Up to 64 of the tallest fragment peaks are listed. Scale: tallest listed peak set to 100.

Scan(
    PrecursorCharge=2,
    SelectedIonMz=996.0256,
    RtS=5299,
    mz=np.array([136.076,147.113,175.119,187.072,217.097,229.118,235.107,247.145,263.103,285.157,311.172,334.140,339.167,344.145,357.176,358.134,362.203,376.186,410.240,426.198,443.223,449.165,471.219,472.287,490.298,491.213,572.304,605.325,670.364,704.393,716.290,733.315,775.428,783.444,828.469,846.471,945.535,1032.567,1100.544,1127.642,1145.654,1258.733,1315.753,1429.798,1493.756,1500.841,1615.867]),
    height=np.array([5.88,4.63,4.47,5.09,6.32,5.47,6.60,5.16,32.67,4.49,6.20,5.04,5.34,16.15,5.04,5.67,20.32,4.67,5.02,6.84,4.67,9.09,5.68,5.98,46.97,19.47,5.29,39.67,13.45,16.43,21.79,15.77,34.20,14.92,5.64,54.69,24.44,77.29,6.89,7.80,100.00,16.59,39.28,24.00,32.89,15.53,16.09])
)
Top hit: FDIDANGILSVAAVDKGTGK, probability 99%
Modified residues: none
Calculated mass: 1990.0371 Da
Cleavages seen: 16 of 19
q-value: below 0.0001
Protein's organism: Cajanus cajan
Measured neutral mass: 1990.037 Da
Fragment annotation: 147.113 y1, 187.072 int(DA), 229.118 int(DI), 235.107 a2, 263.103 b2, 285.157 int(NGI), 344.145 int(DID), 357.176 int(AAVD), 358.134 int(DANG), 362.203 y4, 376.186 b3, 472.287 y5-H2O, 490.298 y5, 491.213 b4, 605.325 y6, 704.393 y7, 716.290 b7-NH3, 733.315 b7, 775.428 y8, 846.471 y9, 945.535 y10, 1032.567 y11, 1127.642 y12-H2O, 1145.654 y12, 1258.733 y13, 1315.753 y14, 1429.798 y15, 1500.841 y16, 1615.867 y17

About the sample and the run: Material from Cajanus cajan was analysed. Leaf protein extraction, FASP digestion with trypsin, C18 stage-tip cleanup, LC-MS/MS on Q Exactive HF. Sample conditions: material: leaf. Protein digestion was performed with trypsin. The mass spectrometer was Q Exactive HF.